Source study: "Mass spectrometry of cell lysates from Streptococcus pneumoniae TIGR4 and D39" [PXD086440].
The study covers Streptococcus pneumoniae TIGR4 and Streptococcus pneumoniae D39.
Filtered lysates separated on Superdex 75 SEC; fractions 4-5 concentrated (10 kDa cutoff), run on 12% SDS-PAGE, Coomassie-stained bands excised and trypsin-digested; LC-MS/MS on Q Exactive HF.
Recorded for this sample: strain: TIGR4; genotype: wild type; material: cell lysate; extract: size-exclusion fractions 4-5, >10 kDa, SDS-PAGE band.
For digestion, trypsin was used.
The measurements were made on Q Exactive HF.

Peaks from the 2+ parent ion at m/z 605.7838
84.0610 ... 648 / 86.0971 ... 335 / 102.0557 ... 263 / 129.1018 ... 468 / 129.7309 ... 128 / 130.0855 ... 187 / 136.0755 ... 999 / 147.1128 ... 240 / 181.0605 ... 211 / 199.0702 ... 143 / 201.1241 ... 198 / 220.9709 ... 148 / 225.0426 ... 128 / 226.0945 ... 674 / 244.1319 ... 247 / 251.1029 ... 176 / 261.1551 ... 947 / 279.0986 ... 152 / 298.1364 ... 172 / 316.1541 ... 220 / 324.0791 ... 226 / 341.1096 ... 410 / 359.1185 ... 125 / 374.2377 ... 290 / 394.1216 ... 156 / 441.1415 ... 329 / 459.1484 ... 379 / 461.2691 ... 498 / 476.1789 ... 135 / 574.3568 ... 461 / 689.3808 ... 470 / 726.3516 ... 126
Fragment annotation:
- 86.0971: imm L/I
- 102.0557: a1
- 129.1018: y1-H2O
- 130.0855: y1-NH3
- 136.0755: imm Y
- 147.1128: y1
- 201.1241: LS internal
- 244.1319: y2-NH3
- 251.1029: DY-CO internal
- 261.1551: y2
- 279.0986: DY internal
- 341.1096: b3-H2O
- 359.1185: b3
- 374.2377: y3
- 394.1216: DYD internal
- 461.2691: y4
- 574.3568: y5
- 689.3808: y6
Suggested sequence: ENDYDLSINK (prob. 0.99)
Error: +1.4 ppm; Intensity explained: 64%; Bonds covered: 7 of 9; Source protein: site-specific DNA-methyltransferase (adenine-specific) (SPD_0782, A0A0H2ZMF0); Observed mass: 1209.553 Da; Residues whose order the peaks leave open: E1-D3